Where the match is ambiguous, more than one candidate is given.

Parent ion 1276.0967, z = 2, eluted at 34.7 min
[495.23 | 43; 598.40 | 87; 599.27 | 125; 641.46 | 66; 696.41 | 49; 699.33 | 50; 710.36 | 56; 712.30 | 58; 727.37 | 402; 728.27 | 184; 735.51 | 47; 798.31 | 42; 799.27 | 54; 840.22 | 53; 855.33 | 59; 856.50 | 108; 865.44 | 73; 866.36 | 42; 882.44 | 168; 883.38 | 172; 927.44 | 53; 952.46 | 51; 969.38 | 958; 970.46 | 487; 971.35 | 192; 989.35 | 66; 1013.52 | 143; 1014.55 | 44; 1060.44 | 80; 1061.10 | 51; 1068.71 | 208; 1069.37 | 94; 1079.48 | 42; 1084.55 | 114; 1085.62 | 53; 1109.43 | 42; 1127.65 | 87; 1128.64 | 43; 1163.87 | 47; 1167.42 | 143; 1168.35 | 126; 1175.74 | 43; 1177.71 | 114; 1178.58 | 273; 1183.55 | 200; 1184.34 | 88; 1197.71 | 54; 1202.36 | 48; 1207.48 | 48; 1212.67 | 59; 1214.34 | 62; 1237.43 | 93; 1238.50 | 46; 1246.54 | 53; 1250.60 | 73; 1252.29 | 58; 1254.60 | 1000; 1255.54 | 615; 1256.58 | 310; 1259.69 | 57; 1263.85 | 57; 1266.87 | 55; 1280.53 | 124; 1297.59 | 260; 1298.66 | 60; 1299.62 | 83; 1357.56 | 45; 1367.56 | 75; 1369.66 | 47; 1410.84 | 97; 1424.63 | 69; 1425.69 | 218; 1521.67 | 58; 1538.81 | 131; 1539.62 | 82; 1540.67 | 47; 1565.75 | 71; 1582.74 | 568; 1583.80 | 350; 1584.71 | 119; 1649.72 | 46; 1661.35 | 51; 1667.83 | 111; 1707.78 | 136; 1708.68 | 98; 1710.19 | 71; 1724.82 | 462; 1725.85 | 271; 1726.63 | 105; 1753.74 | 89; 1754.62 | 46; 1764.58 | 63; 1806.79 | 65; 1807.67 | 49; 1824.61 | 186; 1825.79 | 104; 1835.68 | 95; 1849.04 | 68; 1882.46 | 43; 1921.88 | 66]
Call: GETGAP(ox)GLKGENGLP(ox)GDNGAP(ox)GPMGPR
Est. probability: 0.50
Next best: GETGAP(ox)GLKGENGLP(ox)GDNGAPGPM(ox)GPR (0.10); something else (0.40)
What each peak is (top candidate):
| m/z | ion |
|---|---|
| 699.33 | b8 |
| 710.36 | y7-17 |
| 727.37 | y7 |
| 728.27 | y7 iso1 |
| 798.31 | y8 |
| 855.33 | y9 |
| 856.50 | a10 |
| 952.46 | y10-17 |
| 969.38 | y10 |
| 970.46 | y10 iso1 |
| 1013.52 | b11 |
| 1014.55 | b11 iso1 |
| 1068.71 | y22(2+) |
| 1084.55 | y11 |
| 1085.62 | y11 iso1 |
| 1109.43 | b12-18 |
| 1127.65 | b12 |
| 1128.64 | b12 iso1 |
| 1183.55 | y25(2+) |
| 1254.60 | y13 |
| 1255.54 | y13 iso1 |
| 1280.53 | b14-17 |
| 1297.59 | b14 |
| 1298.66 | b14 iso1 |
| 1367.56 | y14 |
| 1410.84 | b15 |
| 1424.63 | y15 |
| 1521.67 | y16-17 |
| 1538.81 | y16 |
| 1539.62 | y16 iso1 |
| 1565.75 | b17-17 |
| 1582.74 | b17 |
| 1583.80 | b17 iso1 |
| 1649.72 | y17-18 |
| 1667.83 | y17 |
| 1707.78 | y18-17 |
| 1708.68 | y18-17 iso1 |
| 1724.82 | y18 |
| 1725.85 | y18 iso1 |
| 1753.74 | b19 |
| 1754.62 | b19 iso1 |
| 1806.79 | b20-18 |
| 1807.67 | b20-18 iso1 |

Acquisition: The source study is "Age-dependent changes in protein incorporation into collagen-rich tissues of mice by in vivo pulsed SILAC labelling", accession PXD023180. The sample comes from Mus musculus. Sample conditions: treatment: pulsed SILAC heavy lysine diet. Protein digestion was performed with trypsin. The experiment used CID for fragmentation. Fragment m/z values are accurate only to about 0.5.